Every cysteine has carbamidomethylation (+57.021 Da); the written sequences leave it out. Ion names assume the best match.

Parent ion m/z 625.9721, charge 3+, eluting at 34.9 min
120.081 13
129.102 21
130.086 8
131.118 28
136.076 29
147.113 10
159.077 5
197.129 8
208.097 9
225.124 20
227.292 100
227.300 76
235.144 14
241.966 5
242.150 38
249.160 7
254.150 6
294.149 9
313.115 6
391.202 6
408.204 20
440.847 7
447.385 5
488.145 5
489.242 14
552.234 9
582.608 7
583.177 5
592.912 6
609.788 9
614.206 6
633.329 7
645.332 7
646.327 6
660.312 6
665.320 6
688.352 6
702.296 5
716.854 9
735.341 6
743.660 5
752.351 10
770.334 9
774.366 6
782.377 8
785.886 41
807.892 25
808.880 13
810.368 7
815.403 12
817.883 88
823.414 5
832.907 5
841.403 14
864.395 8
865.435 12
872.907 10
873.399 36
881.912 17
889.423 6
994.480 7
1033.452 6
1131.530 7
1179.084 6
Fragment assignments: 147.113 y1, 294.149 y2, 552.234 y4, 665.320 y5, 752.351 y6, 865.435 y7, 994.480 y8, 1131.530 y9, 609.788 y10++, 660.312 y11++, 716.854 y12++, 774.366 y13++, 817.883 y14++, 881.912 y15++, 242.150 b2, 129.102 y1-H2O, 130.086 y1-NH3, 688.352 y6-CH4SO, 785.886 y14-CH4SO++, 808.880 y14-H2O++, 872.907 y15-H2O++, 873.399 y15-NH3++, 225.124 b2-NH3
Candidates, best first:
1. IQSDLTSHEISLEEM(+15.99)K [high]
PTMs: oxidation on M15 | Theoretical neutral mass: 1874.8932 Da | Share of listed intensity explained: 43% | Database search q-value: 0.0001 | Taxon: Homo sapiens | Observed mass: 1874.894 Da | Order not fixed by the main ion series: none

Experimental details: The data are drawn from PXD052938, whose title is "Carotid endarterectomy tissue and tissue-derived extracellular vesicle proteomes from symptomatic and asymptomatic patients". The sample analysed here came from Homo sapiens. The protease used was trypsin. Mass spectrometer Orbitrap Exploris 480, fragmentation HCD.